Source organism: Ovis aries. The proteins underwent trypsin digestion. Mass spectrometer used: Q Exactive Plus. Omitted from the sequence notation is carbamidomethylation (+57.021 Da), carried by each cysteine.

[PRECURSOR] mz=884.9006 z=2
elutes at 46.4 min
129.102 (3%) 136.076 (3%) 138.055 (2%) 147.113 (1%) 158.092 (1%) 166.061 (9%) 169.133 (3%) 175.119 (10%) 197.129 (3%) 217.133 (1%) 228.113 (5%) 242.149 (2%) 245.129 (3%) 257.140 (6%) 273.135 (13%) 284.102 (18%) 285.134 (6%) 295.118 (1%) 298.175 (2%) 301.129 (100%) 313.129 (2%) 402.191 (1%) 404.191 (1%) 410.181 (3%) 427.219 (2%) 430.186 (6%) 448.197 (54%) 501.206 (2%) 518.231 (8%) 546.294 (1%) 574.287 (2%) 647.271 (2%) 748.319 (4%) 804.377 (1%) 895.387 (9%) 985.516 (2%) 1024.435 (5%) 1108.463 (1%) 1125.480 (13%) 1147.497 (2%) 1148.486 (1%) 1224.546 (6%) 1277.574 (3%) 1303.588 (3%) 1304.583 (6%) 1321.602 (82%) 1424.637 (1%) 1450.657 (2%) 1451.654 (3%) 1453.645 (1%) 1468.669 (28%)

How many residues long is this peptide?
The peptide has 14 residues.

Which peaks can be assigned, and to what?
175.119 is y1 +R, 404.191 is y3 +ND, 518.231 is y4 +N, 647.271 is y5 +E, 748.319 is y6 +T, 895.387 is y7 +F, 1024.435 is y8 +E, 1125.480 is y9 +T, 1224.546 is y10 +V, 1321.602 is y11 +P, 1468.669 is y12 +F, 301.129 is b2 +YH, 448.197 is b3 +F, 158.092 is y1-NH3, 501.206 is y4-NH3, 1303.588 is y11-H2O, 1304.583 is y11-NH3, 1450.657 is y12-H2O, 1451.654 is y12-NH3, 430.186 is b3-H2O, 273.135 is a2, 169.133 is int(PV-CO), 197.129 is int(PV), 217.133 is int(FP-CO), 245.129 is int(FP), 257.140 is int(HF-CO), 285.134 is int(HF), 298.175 is int(PVT), 427.219 is int(PVTE), 574.287 is int(PVTEF), 136.076 is Imm-Y

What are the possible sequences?
YHFPVTEFTENNDR
Estimated confidence: confident, 99%
Runners-up: nothing close

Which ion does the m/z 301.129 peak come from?
m/z 301.129 is assigned as b2, that is, the first 2 residues (YH), charge 1+.